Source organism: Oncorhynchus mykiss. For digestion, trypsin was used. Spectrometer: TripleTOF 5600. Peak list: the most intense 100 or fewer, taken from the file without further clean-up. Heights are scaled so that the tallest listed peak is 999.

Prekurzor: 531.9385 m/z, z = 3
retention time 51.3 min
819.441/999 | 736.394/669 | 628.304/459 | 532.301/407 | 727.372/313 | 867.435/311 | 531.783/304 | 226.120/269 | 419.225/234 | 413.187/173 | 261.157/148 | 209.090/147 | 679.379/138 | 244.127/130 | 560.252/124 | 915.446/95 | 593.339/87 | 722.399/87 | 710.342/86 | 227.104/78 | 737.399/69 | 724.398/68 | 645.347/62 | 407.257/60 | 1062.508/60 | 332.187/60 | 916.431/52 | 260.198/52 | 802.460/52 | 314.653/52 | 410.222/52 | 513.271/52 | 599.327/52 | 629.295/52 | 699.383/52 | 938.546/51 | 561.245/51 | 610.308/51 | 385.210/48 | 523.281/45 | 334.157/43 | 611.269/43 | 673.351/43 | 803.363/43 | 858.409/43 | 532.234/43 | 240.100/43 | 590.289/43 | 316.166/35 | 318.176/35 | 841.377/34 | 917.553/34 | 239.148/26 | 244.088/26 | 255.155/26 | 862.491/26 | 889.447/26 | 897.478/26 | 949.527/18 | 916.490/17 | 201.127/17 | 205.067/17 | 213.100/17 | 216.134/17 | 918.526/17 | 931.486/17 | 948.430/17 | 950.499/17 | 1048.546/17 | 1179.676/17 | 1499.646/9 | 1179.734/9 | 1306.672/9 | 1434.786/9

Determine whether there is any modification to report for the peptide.
None.

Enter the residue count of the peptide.
Residues: 14.

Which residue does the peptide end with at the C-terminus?
K, lysine.

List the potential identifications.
{"KQQQDVMGFLSANK": "99%"}

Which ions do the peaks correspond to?
239.15 b2-H2O, 244.13 y2-NH3, 261.16 y2, 314.65 b5²⁺, 332.19 y3, 419.23 y4, 513.27 b4, 611.27 b5-NH3, 628.30 b5, 679.38 y6, 710.34 b6-NH3, 727.37 b6, 736.39 y7, 737.40 y7+i, 841.38 b7-NH3, 858.41 b7, 867.44 y8, 915.45 b8, 1062.51 b9